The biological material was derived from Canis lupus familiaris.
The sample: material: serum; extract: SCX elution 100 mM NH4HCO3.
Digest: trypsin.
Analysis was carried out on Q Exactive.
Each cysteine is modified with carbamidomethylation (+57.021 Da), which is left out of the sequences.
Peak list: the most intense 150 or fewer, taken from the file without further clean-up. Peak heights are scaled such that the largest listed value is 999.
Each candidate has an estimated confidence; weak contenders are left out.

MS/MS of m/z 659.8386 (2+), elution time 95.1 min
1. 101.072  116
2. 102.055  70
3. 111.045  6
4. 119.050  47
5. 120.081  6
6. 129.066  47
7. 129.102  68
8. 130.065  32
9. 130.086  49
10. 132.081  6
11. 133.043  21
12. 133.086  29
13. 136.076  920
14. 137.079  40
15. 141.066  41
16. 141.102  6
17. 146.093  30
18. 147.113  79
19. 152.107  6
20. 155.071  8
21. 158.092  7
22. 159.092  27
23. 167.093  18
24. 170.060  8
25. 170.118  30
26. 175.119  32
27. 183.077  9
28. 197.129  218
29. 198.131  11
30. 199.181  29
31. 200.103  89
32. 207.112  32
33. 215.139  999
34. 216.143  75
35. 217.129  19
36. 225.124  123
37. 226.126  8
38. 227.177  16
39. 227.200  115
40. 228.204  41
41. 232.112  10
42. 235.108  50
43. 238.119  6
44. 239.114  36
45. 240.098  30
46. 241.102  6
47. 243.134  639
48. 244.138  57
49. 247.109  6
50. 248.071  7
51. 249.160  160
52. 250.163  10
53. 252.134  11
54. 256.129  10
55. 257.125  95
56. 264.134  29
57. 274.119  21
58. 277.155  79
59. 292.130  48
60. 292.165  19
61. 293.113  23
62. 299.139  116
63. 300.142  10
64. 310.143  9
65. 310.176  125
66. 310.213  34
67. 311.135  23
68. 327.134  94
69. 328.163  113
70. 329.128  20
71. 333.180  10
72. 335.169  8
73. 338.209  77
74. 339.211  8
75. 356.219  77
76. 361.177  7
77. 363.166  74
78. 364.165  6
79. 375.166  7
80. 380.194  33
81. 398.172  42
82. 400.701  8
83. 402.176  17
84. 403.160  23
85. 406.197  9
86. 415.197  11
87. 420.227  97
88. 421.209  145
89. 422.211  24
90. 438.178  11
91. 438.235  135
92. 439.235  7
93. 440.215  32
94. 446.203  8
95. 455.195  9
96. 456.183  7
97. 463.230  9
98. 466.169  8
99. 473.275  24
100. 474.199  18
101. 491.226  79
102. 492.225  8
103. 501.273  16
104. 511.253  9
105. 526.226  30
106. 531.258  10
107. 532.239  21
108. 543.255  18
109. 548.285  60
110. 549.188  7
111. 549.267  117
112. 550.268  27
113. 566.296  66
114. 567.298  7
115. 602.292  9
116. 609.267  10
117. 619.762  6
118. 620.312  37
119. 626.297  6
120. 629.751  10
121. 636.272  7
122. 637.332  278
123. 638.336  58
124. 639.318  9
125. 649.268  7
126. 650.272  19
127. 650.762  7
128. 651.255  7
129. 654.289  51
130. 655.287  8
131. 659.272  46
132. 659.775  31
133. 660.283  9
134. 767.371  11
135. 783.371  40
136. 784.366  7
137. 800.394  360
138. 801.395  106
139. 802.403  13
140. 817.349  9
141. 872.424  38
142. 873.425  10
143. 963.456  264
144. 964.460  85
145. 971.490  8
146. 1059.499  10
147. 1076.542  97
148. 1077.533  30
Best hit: ELLYYAQQYK
Match confidence: very high
Share of listed intensity explained: 79%; Cleavages seen: 8 of 9; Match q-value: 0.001; Organism: Canis lupus; Neutral mass: 1317.663 Da; Residues whose order the peaks leave open: E1-L2
Assignments: 101.07 [immonium Q], 102.06 [a1], 129.10 [y1-H2O], 130.09 [y1-NH3], 136.08 [immonium Y], 137.08 [immonium Y M+1], 147.11 [y1], 199.18 [internal-LL-CO], 200.10 [internal-AQ], 207.11 [internal-YA-CO], 215.14 [a2], 216.14 [a2 M+1], 225.12 [b2-H2O], 226.13 [b2-H2O M+1], 227.18 [internal-LL], 235.11 [internal-YA], 243.13 [b2], 244.14 [b2 M+1], 249.16 [internal-LY-CO], 250.16 [internal-LY-CO M+1], 257.13 [internal-QQ], 264.13 [internal-QY-CO], 277.16 [internal-LY], 292.13 [internal-QY], 292.17 [y2-H2O], 299.14 [internal-YY-CO], 300.14 [internal-YY-CO M+1], 310.18 [y2], 327.13 [internal-YY], 328.16 [internal-AQQ], 338.21 [b3-H2O], 339.21 [b3-H2O M+1], 356.22 [b3], 363.17 [internal-YAQ], 364.17 [internal-YAQ M+1], 398.17 [internal-YYA], 400.70 [y6++], 420.23 [y3-H2O], 421.21 [y3-NH3], 422.21 [y3-NH3 M+1], 438.24 [y3], 439.24 [y3 M+1], 440.22 [internal-LYY], 491.23 [internal-YAQQ], 492.23 [internal-YAQQ M+1], 501.27 [b4-H2O], 511.25 [internal-LYYA], 548.29 [y4-H2O], 549.27 [y4-NH3], 550.27 [y4-NH3 M+1], 566.30 [y4], 567.30 [y4 M+1], 637.33 [y5], 638.34 [y5 M+1], 783.37 [y6-NH3], 800.39 [y6], 801.40 [y6 M+1], 802.40 [y6 M+2], 963.46 [y7], 964.46 [y7 M+1], 1076.54 [y8]